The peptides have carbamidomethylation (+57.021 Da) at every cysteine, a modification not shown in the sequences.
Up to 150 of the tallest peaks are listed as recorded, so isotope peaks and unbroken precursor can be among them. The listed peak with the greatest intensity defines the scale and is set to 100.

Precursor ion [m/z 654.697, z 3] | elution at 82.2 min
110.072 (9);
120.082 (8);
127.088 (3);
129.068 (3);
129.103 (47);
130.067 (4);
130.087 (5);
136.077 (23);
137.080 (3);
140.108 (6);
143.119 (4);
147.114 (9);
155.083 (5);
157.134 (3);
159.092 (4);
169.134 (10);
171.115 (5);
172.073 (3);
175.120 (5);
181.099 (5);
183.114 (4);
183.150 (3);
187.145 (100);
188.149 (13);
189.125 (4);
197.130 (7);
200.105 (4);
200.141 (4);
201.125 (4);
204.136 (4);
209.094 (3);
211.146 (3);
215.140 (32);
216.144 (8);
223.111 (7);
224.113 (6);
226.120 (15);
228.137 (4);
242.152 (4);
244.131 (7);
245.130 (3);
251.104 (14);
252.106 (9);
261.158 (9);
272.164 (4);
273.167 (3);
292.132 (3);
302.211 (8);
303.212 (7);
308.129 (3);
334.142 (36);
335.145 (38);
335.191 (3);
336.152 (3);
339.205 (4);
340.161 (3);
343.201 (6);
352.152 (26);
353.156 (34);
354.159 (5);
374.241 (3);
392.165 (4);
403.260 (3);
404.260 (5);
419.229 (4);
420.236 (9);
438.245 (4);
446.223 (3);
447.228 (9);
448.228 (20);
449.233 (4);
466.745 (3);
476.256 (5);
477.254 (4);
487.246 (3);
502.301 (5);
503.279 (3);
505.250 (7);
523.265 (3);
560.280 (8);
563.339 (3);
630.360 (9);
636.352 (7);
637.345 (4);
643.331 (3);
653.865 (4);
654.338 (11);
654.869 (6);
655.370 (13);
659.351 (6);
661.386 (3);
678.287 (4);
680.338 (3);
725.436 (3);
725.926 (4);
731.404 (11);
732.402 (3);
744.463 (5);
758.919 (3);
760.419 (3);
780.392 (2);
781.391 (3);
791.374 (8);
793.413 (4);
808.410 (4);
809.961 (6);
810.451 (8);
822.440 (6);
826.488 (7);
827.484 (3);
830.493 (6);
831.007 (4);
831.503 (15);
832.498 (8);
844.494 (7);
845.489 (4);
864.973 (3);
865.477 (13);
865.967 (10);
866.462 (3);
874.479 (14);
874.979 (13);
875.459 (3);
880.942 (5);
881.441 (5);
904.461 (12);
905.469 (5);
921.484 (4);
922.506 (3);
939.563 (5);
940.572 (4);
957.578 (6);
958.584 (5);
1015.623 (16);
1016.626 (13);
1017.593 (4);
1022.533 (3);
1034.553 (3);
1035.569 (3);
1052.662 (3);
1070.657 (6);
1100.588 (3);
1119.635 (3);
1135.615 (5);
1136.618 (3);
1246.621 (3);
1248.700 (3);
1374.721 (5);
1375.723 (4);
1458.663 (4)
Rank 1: TIQVEN[Ammonia-loss]SHLILTGAGALNK - 70%
Precursor neutral mass: 1961.069 Da
Identified fragments: 110.072 (immonium H); 129.103 (y1-H2O); 130.087 (y1-NH3); 147.114 (y1); 187.145 (a2); 188.149 (a2 iso1); 197.130 (b2-H2O); 200.105 (internal AGA); 215.140 (b2); 216.144 (b2 iso1); 242.152 (internal GAL); 244.131 (y2-NH3); 261.158 (y2); 272.164 (internal LTG); 343.201 (b3); 374.241 (y3); 502.301 (y5); 630.360 (y7); 731.404 (y8); 732.402 (y8 iso1); 810.451 (y16(2+)); 826.488 (y9-H2O); 827.484 (y9-H2O iso1); 844.494 (y9); 865.477 (y17-H2O(2+)); 865.967 (y17-NH3(2+)); 866.462 (y17-NH3(2+) iso1); 874.479 (y17(2+)); 874.979 (y17(2+) iso1); 922.506 (y18-NH3(2+)); 939.563 (y10-H2O); 940.572 (y10-H2O iso1); 957.578 (y10); 958.584 (y10 iso1); 1052.662 (y11-H2O); 1070.657 (y11); 1100.588 (b10-H2O)

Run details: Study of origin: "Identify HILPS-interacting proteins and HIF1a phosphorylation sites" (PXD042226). The sample was obtained from Homo sapiens. Recorded for this sample: material: RNA pull-down eluate; treatment: bait: biotinylated sense HILPS RNA. Cleaved with trypsin. How were the spectra acquired? On Q Exactive, using HCD.